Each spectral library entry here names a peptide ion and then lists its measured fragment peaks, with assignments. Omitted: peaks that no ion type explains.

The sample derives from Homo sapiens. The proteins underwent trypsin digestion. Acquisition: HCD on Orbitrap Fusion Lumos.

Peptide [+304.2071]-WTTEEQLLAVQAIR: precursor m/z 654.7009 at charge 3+
175.118|16% = y1; 240.097|15% = internal EQ-18; 241.081|10% = internal EE-18; 258.108|13% = internal EQ; 259.092|11% = internal EE; 305.214|10% = cleaved tag
359.239|9% = y3; 487.298|24% = y4; 491.293|15% = b1; 586.366|43% = y5; 592.341|25% = b2; 657.403|100% = y6
675.377|21% = b3-18; 693.388|37% = b3; 770.487|91% = y7; 822.430|67% = b4; 883.571|39% = y8; 951.472|32% = b5
1011.629|13% = y9; 1079.530|57% = b6; 1192.614|11% = b7
Reliability: confident

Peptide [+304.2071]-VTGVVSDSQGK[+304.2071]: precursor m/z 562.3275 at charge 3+
203.066|8% = internal SD; 216.098|8% = internal SQ; 305.214|9% = cleaved tag; 404.283|13% = b1; 451.320|34% = y1; 505.330|6% = b2
508.341|94% = y2; 619.373|13% = y3-17; 633.425|11% = a4; 636.400|15% = y3; 661.420|100% = b4; 723.432|12% = y4
760.488|41% = b5; 838.458|5% = y5; 847.520|9% = b6; 925.490|8% = y6; 962.546|12% = b7
Reliability: confident

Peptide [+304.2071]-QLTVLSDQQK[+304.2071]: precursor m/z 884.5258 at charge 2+
305.214|34% = cleaved tag; 405.278|16% = a1; 433.273|100% = b1; 451.320|61% = y1; 518.362|13% = a2; 546.357|53% = b2
579.378|25% = y2; 629.394|13% = b3-18; 647.405|69% = b3; 690.410|31% = y3-17; 707.437|62% = y3; 718.479|12% = a4
728.463|25% = b4-18; 746.473|73% = b4; 822.464|33% = y4; 859.557|69% = b5; 875.521|24% = p-18^2+; 876.014|36% = p-17^2+
909.496|80% = y5; 946.589|21% = b6; 1022.580|73% = y6; 1061.616|74% = b7; 1121.648|35% = y7; 1189.674|21% = b8
1222.696|38% = y8; 1317.736|23% = b9; 1335.776|40% = y9
Reliability: confident

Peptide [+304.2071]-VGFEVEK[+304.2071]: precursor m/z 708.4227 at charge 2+
305.214|49% = cleaved tag; 334.139|7% = internal GFE; 376.287|42% = a1; 404.282|100% = b1; 451.319|64% = y1; 461.304|24% = b2
580.363|41% = y2; 608.372|22% = b3; 679.429|39% = y3; 699.418|18% = p-18^2+; 737.415|43% = b4; 808.477|24% = y4
836.482|36% = b5; 955.538|20% = y5; 965.527|64% = b6; 1012.565|83% = y6
Reliability: confident